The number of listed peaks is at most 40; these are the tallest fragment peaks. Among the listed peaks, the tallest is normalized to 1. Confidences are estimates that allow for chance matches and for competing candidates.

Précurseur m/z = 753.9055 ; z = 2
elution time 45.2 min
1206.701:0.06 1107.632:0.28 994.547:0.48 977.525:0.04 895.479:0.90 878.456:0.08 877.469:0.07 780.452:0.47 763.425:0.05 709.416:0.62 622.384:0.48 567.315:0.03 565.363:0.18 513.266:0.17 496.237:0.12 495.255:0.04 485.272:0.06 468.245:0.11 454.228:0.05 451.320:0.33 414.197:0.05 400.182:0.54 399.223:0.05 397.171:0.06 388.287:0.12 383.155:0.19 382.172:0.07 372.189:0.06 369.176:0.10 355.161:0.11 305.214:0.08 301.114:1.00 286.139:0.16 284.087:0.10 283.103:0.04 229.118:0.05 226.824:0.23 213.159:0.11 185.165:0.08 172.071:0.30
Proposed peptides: {"NGEVLVDASGNK[+304.2071]": "99%"}
Matched intensity: 89% | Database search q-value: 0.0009 | Organism: Bdellovibrio bacteriovorus | Stretches of unproven order: N1-G2
Fragment matches:
b_2	172.071
int(VL-CO)	185.165
int(VL)	213.159
int(EV)	229.118
b_3-H2O	283.103
b_3-NH3	284.087
int(GEV)	286.139
b_3	301.114
intact tag	305.214
a_4	372.189
b_4-H2O	382.172
b_4-NH3	383.155
int(GEVL)	399.223
b_4	400.182
y_1	451.320
a_5	485.272
b_5-H2O	495.255
b_5-NH3	496.237
b_5	513.266
y_2	565.363
y_3	622.384
y_4	709.416
y_5-NH3	763.425
y_5	780.452
y_6-H2O	877.469
y_6-NH3	878.456
y_6	895.479
y_7-NH3	977.525
y_7	994.547
y_8	1107.632
y_9	1206.701

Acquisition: Digestion: trypsin. The instrument was Orbitrap Fusion Lumos.